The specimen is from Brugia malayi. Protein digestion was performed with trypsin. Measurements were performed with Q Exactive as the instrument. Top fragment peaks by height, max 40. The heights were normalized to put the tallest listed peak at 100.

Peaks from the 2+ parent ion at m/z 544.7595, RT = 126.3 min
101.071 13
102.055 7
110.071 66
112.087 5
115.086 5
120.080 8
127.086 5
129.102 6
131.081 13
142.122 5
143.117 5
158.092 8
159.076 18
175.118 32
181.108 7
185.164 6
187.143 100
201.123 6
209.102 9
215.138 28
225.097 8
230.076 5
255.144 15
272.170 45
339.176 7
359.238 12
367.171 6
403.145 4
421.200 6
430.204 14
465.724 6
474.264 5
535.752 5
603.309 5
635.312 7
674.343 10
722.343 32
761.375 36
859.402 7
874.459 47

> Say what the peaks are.
y(1) +R 175.118
y(2) +P 272.170
y(5) +FSE 635.312
y(6) +S 722.343
y(7) +H 859.402
y(7)^2 430.204
y(8)^2 +A 465.724
b(2) +SA 159.076
b(4) +AH 367.171
y(1)-NH3 158.092
y(2)-NH3 255.144
y(7)-H2O^2 421.200
a(2) 131.081
a(4) 339.176
p-H2O^2 535.752
internal-AH-CO 181.108
internal-AH 209.102
internal-HS 225.097
E immonium 102.055
H immonium 110.071
R-NH3 immonium 112.087
F immonium 120.080

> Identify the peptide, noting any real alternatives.
SAAHSFSEPR
Estimated confidence: 0.99
Probably mixed in: TILSAEDIAR [z=2] - b(2) 215.138, y(3) 359.238, y(4) 474.264, y(5) 603.309, y(6) 674.343, y(7) 761.375, y(8) 874.459